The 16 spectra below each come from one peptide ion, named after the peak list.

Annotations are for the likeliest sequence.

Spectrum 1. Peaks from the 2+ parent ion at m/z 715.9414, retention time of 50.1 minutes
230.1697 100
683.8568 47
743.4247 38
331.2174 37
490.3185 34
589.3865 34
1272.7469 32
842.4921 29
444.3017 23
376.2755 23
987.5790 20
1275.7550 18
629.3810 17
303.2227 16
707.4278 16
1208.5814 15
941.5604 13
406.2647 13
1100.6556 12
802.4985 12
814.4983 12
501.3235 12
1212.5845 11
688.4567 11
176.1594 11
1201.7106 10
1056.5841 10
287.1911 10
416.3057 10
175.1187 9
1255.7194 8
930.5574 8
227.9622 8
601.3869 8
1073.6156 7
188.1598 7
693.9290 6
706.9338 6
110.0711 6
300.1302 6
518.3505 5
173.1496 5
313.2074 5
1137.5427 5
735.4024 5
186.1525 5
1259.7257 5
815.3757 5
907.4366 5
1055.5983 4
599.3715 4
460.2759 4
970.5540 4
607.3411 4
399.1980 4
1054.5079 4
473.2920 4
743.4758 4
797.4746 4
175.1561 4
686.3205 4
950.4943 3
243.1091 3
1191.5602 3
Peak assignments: [(230.1697, "tag ion"), (243.1091, "int(QN)"), (300.1302, "int(GQN)"), (303.2227, "a1"), (331.2174, "b1"), (376.2755, "y1"), (399.1980, "int(GQNV)"), (416.3057, "a2"), (444.3017, "b2"), (473.2920, "y2-NH3"), (490.3185, "y2"), (501.3235, "b3"), (589.3865, "y3"), (601.3869, "a4"), (629.3810, "b4"), (688.4567, "y4"), (706.9338, "prec-H2O(2+)"), (707.4278, "prec-NH3(2+)"), (743.4247, "b5"), (802.4985, "y5"), (814.4983, "a6"), (842.4921, "b6"), (930.5574, "y6"), (941.5604, "b7"), (970.5540, "y7-NH3"), (987.5790, "y7"), (1055.5983, "b8"), (1100.6556, "y8")]
Match: (tmt)-TIGQNVVNK(tmt)
Probability correct: 99%
Error: +1.7 ppm | Explained intensity: 62% | Order not fixed by the main ion series: none

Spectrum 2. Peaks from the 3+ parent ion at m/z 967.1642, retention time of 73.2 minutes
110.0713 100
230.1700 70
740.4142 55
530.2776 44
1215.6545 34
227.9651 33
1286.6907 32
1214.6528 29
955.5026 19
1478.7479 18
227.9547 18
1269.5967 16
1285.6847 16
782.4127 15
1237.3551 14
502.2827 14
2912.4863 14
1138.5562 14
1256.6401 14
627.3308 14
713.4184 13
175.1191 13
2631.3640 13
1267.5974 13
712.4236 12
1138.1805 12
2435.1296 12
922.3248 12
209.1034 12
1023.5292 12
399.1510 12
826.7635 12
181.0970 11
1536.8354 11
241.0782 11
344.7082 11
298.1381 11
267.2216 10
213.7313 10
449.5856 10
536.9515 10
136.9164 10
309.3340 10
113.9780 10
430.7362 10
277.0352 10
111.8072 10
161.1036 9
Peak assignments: [(110.0713, "H immonium"), (175.1191, "y1"), (230.1700, "tag ion"), (298.1381, "int(PEA)"), (399.1510, "int(PGED)"), (502.2827, "a3"), (530.2776, "b3"), (627.3308, "b4"), (712.4236, "a5"), (740.4142, "b5"), (782.4127, "y7"), (1023.5292, "b8"), (1138.5562, "b9"), (1214.6528, "y11"), (1215.6545, "y11 13C"), (1267.5974, "b10"), (1285.6847, "y12")]
Match: (tmt)-DGQPLPGEDEPLHAFITAPNPEAVR
Probability correct: 90%
Error: -0.2 ppm | Explained intensity: 53% | Order not fixed by the main ion series: D1-Q3, P6-E8, P11-H13, F15-A18, P19-V24

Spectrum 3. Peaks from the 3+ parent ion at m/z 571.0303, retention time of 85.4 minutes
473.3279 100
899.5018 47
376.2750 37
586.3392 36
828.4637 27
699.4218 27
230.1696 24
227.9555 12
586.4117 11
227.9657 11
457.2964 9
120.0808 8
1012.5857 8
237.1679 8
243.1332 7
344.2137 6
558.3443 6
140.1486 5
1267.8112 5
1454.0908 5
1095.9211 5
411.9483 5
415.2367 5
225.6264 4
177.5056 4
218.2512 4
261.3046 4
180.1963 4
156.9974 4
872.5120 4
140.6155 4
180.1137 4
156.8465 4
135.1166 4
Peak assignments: [(230.1696, "tag ion"), (237.1679, "y2(2+)"), (243.1332, "int(LE)"), (344.2137, "b1"), (376.2750, "y1"), (457.2964, "b2"), (473.3279, "y2"), (558.3443, "a3"), (586.3392, "b3"), (586.4117, "y3"), (699.4218, "b4"), (828.4637, "b5"), (899.5018, "b6"), (1012.5857, "b7")]
Match: (tmt)-NLEIEAIILPK(tmt)
Probability correct: 99%
Error: -0.4 ppm | Explained intensity: 77% | Order not fixed by the main ion series: none

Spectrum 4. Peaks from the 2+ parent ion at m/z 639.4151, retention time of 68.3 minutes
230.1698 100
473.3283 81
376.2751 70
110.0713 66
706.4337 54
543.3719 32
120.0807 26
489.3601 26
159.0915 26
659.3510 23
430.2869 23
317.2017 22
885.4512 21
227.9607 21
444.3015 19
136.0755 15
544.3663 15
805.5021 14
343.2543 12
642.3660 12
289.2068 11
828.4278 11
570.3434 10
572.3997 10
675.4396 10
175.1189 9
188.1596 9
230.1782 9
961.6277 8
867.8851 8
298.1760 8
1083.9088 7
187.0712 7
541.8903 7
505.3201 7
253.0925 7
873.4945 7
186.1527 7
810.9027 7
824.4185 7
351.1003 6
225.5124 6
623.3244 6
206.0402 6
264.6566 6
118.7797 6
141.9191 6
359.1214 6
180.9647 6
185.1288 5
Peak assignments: [(136.0755, "Y immonium"), (230.1698, "tag ion"), (289.2068, "a1"), (317.2017, "b1"), (376.2751, "y1"), (430.2869, "b2"), (473.3283, "y2"), (543.3719, "b3"), (572.3997, "y3"), (706.4337, "b4"), (805.5021, "b5"), (961.6277, "y6")]
Match: (tmt)-SLLYVPK(tmt)
Probability correct: 99%
Error: -0.3 ppm | Explained intensity: 49% | Order not fixed by the main ion series: none

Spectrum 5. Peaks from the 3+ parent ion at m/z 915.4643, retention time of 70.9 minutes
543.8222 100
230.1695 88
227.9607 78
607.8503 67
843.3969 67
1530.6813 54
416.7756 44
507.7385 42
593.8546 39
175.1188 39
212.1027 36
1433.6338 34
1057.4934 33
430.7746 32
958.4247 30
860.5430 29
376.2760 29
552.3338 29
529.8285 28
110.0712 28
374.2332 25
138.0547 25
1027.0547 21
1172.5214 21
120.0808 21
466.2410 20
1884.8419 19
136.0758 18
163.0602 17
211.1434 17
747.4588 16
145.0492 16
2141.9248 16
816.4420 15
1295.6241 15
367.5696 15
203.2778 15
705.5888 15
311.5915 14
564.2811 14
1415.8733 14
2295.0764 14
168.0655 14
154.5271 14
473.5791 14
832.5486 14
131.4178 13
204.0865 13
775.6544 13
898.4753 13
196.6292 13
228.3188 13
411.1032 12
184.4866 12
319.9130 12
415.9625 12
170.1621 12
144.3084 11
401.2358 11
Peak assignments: [(120.0808, "F immonium"), (136.0758, "Y immonium"), (175.1188, "y1"), (211.1434, "int(LP)"), (212.1027, "int(PN)"), (230.1695, "tag ion"), (374.2332, "b2(2+)"), (430.7746, "b3(2+)"), (466.2410, "y4"), (543.8222, "b5(2+)"), (607.8503, "b6(2+)"), (747.4588, "b2"), (832.5486, "a3"), (843.3969, "y7"), (860.5430, "b3"), (958.4247, "y8"), (1057.4934, "y9"), (1172.5214, "y10"), (1433.6338, "y12"), (1530.6813, "y13"), (1884.8419, "y16")]
Match: (tmt)-C(cam)K(tmt)LPEQPNFDVDFTEAGYR
Probability correct: 99%
Error: +1.1 ppm | Explained intensity: 51% | Order not fixed by the main ion series: C1-K2, P4-E5, N8-F9, F13-E15, A16-Y18

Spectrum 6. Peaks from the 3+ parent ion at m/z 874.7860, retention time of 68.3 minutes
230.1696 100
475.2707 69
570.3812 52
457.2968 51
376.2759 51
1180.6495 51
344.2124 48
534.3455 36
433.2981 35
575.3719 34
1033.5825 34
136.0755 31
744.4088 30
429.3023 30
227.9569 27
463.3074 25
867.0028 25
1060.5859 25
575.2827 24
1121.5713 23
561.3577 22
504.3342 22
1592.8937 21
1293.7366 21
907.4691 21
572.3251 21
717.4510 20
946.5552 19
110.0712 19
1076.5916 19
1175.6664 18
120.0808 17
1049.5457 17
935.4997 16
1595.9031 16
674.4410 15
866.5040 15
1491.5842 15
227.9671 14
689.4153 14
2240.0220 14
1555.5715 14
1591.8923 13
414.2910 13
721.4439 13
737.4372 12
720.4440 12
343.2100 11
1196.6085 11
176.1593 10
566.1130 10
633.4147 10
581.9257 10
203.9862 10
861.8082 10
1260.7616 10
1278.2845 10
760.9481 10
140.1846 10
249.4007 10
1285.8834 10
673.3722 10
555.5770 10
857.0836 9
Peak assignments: [(120.0808, "F immonium"), (230.1696, "tag ion"), (376.2759, "y1"), (463.3074, "y2"), (475.2707, "b3"), (534.3455, "y3"), (572.3251, "b4"), (633.4147, "y4"), (720.4440, "y5"), (1049.5457, "b9"), (1196.6085, "b10")]
Match: (tmt)-SSAPPPPADFFQNDTTSVASK(tmt)
Probability correct: 90%
Error: -0.7 ppm | Explained intensity: 26% | Order not fixed by the main ion series: S1-A3, P5-D9, F11-T16

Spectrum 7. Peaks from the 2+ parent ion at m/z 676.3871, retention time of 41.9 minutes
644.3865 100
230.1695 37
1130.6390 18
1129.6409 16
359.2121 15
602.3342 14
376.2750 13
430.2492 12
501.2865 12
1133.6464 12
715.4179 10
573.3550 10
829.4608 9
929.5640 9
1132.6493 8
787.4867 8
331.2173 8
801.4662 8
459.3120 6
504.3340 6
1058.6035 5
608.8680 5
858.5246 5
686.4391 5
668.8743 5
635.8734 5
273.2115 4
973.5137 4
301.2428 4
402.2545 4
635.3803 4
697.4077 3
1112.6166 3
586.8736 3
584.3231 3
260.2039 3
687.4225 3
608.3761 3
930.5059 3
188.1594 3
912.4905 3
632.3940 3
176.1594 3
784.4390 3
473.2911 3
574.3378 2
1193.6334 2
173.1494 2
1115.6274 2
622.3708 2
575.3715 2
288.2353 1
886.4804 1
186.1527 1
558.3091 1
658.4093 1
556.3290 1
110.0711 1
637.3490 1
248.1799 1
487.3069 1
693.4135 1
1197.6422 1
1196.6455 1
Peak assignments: [(230.1695, "tag ion"), (331.2173, "a1"), (359.2121, "b1"), (376.2750, "y1"), (402.2545, "a2"), (430.2492, "b2"), (459.3120, "y2-CH4SO"), (473.2911, "a3"), (501.2865, "b3"), (573.3550, "y3-CH4SO"), (574.3378, "a4"), (584.3231, "b4-H2O"), (602.3342, "b4"), (637.3490, "y3"), (644.3865, "prec-CH4SO(2+)"), (686.4391, "y4-CH4SO"), (687.4225, "a5"), (697.4077, "b5-H2O"), (715.4179, "b5"), (787.4867, "y5-CH4SO"), (801.4662, "a6"), (829.4608, "b6"), (858.5246, "y6-CH4SO"), (929.5640, "y7-CH4SO")]
Match: (tmt)-EAATLNM(ox)K(tmt)
Probability correct: 99%
Error: +1.0 ppm | Explained intensity: 67% | Order not fixed by the main ion series: none

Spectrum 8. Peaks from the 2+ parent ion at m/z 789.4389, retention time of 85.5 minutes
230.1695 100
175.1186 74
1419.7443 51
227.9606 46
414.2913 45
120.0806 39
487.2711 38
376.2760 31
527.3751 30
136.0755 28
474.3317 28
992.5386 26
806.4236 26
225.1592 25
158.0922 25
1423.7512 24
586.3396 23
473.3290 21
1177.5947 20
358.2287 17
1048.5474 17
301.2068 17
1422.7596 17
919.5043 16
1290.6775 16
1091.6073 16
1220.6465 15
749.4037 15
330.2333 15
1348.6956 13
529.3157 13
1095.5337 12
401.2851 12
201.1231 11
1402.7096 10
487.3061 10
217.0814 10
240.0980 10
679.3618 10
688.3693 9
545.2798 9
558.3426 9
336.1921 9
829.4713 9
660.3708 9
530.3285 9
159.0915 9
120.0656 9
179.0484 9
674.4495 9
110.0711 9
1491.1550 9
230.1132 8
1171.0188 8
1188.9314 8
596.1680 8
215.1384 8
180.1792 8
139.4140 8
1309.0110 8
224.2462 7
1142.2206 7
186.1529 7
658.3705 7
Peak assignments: [(136.0755, "Y immonium"), (158.0922, "y1-NH3"), (175.1186, "y1"), (230.1695, "tag ion"), (330.2333, "a1"), (358.2287, "b1"), (401.2851, "y3"), (487.2711, "b2"), (530.3285, "y4"), (558.3426, "a3"), (586.3396, "b3"), (749.4037, "b4"), (806.4236, "b5"), (829.4713, "y7"), (919.5043, "b6"), (992.5386, "y8"), (1048.5474, "b7"), (1091.6073, "y9"), (1177.5947, "b8"), (1220.6465, "y10"), (1290.6775, "b9")]
Match: (tmt)-QEVYGLEELLR
Probability correct: 99%
Error: -2.0 ppm | Explained intensity: 45% | Order not fixed by the main ion series: none

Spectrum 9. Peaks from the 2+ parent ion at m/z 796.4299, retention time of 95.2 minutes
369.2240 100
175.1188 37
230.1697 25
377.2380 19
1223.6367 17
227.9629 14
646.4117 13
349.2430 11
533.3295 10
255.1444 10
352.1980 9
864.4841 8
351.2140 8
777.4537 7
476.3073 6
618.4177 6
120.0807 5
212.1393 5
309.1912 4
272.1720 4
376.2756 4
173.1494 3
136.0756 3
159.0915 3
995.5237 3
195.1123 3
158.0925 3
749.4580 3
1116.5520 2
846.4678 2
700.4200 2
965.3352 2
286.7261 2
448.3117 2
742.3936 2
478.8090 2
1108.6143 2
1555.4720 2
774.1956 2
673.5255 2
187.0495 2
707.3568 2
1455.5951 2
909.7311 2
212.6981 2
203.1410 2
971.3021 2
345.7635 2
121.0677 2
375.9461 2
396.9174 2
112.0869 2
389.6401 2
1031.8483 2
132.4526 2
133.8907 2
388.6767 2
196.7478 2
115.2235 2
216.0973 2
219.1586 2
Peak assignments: [(112.0869, "R-NH3 immonium"), (120.0807, "F immonium"), (158.0925, "y1-NH3"), (175.1188, "y1"), (195.1123, "int(PP)"), (230.1697, "tag ion"), (255.1444, "y2-NH3"), (272.1720, "y2"), (349.2430, "a1"), (351.2140, "y3-H2O"), (352.1980, "y3-NH3"), (369.2240, "y3"), (377.2380, "b1"), (448.3117, "a2"), (476.3073, "b2"), (533.3295, "b3"), (618.4177, "a4"), (646.4117, "b4"), (749.4580, "a5"), (777.4537, "b5"), (846.4678, "b6-H2O"), (864.4841, "b6"), (995.5237, "b7"), (1108.6143, "b8"), (1116.5520, "y10"), (1223.6367, "b9")]
Match: (tmt)-FVGLMSMIDPPR
Probability correct: 99%
Error: -0.8 ppm | Explained intensity: 78% | Order not fixed by the main ion series: none

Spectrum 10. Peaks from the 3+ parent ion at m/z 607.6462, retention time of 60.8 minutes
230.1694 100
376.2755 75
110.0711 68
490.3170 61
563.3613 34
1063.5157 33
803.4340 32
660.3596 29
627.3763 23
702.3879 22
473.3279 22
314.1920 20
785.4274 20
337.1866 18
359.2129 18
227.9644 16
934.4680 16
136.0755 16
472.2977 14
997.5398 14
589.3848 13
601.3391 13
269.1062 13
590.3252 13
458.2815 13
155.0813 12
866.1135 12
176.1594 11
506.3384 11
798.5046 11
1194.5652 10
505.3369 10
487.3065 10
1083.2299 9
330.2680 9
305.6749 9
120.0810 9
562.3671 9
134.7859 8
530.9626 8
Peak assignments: [(110.0711, "H immonium"), (230.1694, "tag ion"), (269.1062, "int(MH)"), (314.1920, "y3(2+)"), (359.2129, "b1"), (376.2755, "y1"), (472.2977, "b2"), (490.3170, "y2"), (601.3391, "b3"), (627.3763, "y3"), (702.3879, "b4"), (785.4274, "b5-H2O"), (803.4340, "b5"), (934.4680, "b6"), (1063.5157, "b7"), (1194.5652, "b8")]
Match: (tmt)-EIETTMEMHNK(tmt)
Probability correct: 99%
Error: -2.5 ppm | Explained intensity: 62% | Order not fixed by the main ion series: none

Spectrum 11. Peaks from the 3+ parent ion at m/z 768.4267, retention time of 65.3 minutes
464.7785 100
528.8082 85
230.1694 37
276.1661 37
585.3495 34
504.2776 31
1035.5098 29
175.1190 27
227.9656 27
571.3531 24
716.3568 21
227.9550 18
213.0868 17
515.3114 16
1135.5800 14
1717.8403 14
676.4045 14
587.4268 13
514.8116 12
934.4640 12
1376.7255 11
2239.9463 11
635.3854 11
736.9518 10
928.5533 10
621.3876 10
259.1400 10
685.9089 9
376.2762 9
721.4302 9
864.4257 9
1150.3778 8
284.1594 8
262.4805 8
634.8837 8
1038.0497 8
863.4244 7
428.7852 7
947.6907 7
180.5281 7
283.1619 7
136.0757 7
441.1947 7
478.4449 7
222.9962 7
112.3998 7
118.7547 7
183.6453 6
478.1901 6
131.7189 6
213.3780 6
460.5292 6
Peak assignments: [(175.1190, "y1"), (213.0868, "int(PD)"), (230.1694, "tag ion"), (259.1400, "y2-NH3"), (276.1661, "y2"), (441.1947, "int(PDVE)"), (464.7785, "b4(2+)"), (504.2776, "y4"), (528.8082, "b5(2+)"), (585.3495, "b6(2+)"), (587.4268, "b1"), (634.8837, "b7(2+)"), (635.3854, "b7(2+) 13C"), (676.4045, "b8-H2O(2+)"), (716.3568, "y6"), (863.4244, "y7"), (928.5533, "b4"), (934.4640, "y8"), (1035.5098, "y9")]
Match: (tmt)-K(tmt)PEDQIVTAFPDVETR
Probability correct: 99%
Error: +0.4 ppm | Explained intensity: 61% | Order not fixed by the main ion series: P2-D4, P11-D12, V13-E14

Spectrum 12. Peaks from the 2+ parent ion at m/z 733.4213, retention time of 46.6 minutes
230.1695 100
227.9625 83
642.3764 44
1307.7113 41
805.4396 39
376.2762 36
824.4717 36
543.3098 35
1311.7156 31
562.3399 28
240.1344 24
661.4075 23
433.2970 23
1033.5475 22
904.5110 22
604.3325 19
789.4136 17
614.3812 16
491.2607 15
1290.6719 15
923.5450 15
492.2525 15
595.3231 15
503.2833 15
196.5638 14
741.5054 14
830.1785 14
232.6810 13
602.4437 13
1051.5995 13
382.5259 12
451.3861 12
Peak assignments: [(230.1695, "tag ion"), (376.2762, "y1"), (433.2970, "y2"), (543.3098, "b3"), (562.3399, "y3"), (614.3812, "a4"), (642.3764, "b4"), (661.4075, "y4"), (805.4396, "b5"), (824.4717, "y5"), (904.5110, "b6"), (923.5450, "y6"), (1033.5475, "b7"), (1051.5995, "y7")]
Match: (tmt)-GQQVYVEGK(tmt)
Probability correct: 99%
Error: -4.2 ppm | Explained intensity: 54% | Order not fixed by the main ion series: G1-Q2

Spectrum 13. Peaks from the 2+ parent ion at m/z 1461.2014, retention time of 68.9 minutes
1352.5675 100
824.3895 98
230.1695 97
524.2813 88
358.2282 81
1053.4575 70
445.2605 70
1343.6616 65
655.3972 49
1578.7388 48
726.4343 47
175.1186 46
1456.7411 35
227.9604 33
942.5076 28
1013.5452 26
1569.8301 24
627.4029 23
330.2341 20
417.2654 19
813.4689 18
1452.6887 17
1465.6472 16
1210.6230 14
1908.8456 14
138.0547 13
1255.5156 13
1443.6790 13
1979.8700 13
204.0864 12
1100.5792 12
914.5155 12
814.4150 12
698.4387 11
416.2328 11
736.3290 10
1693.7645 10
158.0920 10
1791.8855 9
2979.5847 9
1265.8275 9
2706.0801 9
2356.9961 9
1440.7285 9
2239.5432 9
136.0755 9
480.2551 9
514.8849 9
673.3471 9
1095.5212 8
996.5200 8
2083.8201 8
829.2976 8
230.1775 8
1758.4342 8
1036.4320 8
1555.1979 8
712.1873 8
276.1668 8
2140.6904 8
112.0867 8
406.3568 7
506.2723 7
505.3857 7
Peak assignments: [(112.0867, "R-NH3 immonium"), (158.0920, "y1-NH3"), (175.1186, "y1"), (230.1695, "tag ion"), (276.1668, "y2"), (330.2341, "a1"), (358.2282, "b1"), (417.2654, "a2"), (445.2605, "b2"), (506.2723, "y4-H2O"), (524.2813, "y4"), (627.4029, "a4"), (655.3972, "b4"), (698.4387, "a5"), (726.4343, "b5"), (736.3290, "y6-NH3"), (813.4689, "b6"), (824.3895, "y7"), (914.5155, "a7"), (942.5076, "b7"), (996.5200, "b8-NH3"), (1013.5452, "b8"), (1036.4320, "y9-NH3"), (1053.4575, "y9"), (1100.5792, "b9"), (1210.6230, "b10-H2O"), (1255.5156, "y11"), (1343.6616, "b11"), (1352.5675, "y12"), (1452.6887, "prec-NH3(2+)"), (1456.7411, "b12"), (1465.6472, "y13"), (1569.8301, "b13"), (1578.7388, "y14"), (1693.7645, "y15"), (1908.8456, "y17")]
Match: (tmt)-QSPLASEASQDLLPSDNDANDTFTR
Probability correct: 99%
Error: -0.2 ppm | Explained intensity: 81% | Order not fixed by the main ion series: P3-L4, S15-D16, N17-D18, A19-D21, T22-F23

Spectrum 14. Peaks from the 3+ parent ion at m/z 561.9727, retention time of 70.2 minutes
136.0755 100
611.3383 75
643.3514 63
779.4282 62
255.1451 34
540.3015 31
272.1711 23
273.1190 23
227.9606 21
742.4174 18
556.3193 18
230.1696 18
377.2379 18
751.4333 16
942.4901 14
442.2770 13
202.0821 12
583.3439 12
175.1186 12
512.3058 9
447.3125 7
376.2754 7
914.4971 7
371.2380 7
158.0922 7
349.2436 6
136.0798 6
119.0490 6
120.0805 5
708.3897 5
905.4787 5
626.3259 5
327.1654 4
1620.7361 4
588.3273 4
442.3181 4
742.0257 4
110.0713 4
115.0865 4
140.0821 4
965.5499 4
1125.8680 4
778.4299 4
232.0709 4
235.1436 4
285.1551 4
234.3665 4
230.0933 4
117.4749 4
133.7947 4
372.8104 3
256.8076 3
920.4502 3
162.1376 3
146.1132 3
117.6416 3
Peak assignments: [(120.0805, "F immonium"), (136.0755, "Y immonium"), (158.0922, "y1-NH3"), (175.1186, "y1"), (202.0821, "int(SN)"), (230.1696, "tag ion"), (255.1451, "y2-NH3"), (272.1711, "y2"), (273.1190, "int(SNA)"), (285.1551, "int(NAV)"), (349.2436, "a1"), (371.2380, "y3"), (377.2379, "b1"), (442.2770, "y4"), (512.3058, "a2"), (540.3015, "b2"), (556.3193, "y5"), (583.3439, "a3"), (611.3383, "b3"), (626.3259, "y6-NH3"), (643.3514, "y6"), (708.3897, "b4"), (742.4174, "y7"), (751.4333, "a5"), (779.4282, "b5"), (905.4787, "y8"), (914.4971, "a6"), (942.4901, "b6")]
Match: (tmt)-FYAPAYVSNAVPR
Probability correct: 99%
Error: -1.2 ppm | Explained intensity: 82% | Order not fixed by the main ion series: none

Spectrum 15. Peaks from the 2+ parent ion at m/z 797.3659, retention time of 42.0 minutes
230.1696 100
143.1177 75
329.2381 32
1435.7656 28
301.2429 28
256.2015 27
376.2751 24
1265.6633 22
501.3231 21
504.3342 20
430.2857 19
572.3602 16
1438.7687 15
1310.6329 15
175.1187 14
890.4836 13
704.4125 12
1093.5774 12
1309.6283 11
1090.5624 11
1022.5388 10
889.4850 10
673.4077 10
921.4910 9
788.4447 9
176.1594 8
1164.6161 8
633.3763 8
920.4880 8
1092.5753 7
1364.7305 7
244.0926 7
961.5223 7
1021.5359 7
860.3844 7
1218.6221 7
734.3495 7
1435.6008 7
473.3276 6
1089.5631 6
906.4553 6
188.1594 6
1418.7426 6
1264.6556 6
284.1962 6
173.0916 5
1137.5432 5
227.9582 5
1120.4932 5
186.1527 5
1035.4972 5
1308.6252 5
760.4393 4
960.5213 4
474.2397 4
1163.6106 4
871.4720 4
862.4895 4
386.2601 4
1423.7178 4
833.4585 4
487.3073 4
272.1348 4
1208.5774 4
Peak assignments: [(175.1187, "y1"), (230.1696, "tag ion"), (474.2397, "b2"), (734.3495, "y6"), (860.3844, "b6"), (1120.4932, "y10")]
Match: (tmt)-EDSSPDEAEVMR
Probability correct: 90%
Error: -1.2 ppm | Explained intensity: 18% | Order not fixed by the main ion series: E1-D2, S3-D6, E7-M11

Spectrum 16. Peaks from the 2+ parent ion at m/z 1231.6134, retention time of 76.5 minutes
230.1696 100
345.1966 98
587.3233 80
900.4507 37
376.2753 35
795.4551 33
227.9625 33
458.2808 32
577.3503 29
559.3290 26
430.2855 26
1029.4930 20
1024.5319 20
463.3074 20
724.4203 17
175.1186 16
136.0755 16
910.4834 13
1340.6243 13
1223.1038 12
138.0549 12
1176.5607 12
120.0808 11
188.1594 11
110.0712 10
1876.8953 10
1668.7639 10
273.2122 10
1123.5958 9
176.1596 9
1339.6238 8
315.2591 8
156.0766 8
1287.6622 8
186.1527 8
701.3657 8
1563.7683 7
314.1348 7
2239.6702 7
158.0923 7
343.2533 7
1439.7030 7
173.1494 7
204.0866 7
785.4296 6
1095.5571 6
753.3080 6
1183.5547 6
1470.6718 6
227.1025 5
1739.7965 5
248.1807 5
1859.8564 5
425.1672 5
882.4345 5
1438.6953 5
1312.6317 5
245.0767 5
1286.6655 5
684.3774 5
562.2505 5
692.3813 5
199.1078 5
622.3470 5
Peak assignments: [(120.0808, "F immonium"), (136.0755, "Y immonium"), (199.1078, "int(PT)"), (227.1025, "int(EP)"), (230.1696, "tag ion"), (245.0767, "int(DE)"), (314.1348, "int(PTD)"), (345.1966, "b1"), (376.2753, "y1"), (430.2855, "a2"), (458.2808, "b2"), (463.3074, "y2"), (559.3290, "a3"), (577.3503, "y3"), (587.3233, "b3"), (684.3774, "b4"), (724.4203, "y4"), (753.3080, "int(PTDEFY)"), (785.4296, "b5"), (795.4551, "y5"), (882.4345, "b6-H2O"), (900.4507, "b6"), (910.4834, "y6"), (1024.5319, "y7"), (1029.4930, "b7"), (1123.5958, "y8"), (1176.5607, "b8"), (1223.1038, "prec-NH3(2+)"), (1286.6655, "y9"), (1339.6238, "b9"), (1340.6243, "b9 13C"), (1438.6953, "b10"), (1439.7030, "b10 13C")]
Match: (tmt)-DIEPTDEFYVNDAFNSK(tmt)
Probability correct: 99%
Error: +2.7 ppm | Explained intensity: 74% | Order not fixed by the main ion series: none

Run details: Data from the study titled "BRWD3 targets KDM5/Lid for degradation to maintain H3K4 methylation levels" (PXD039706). The sample was obtained from Drosophila melanogaster. Experimental condition: material: embryos; time: 18-24 h after egg laying; extract: anti-HA immunoprecipitation; mixed conditions: BRWD3-HA IP and Oregon-R control IP, 3 replicates each. Proteolytic enzyme: trypsin. The spectra come from Orbitrap Fusion, and fragmentation was by HCD.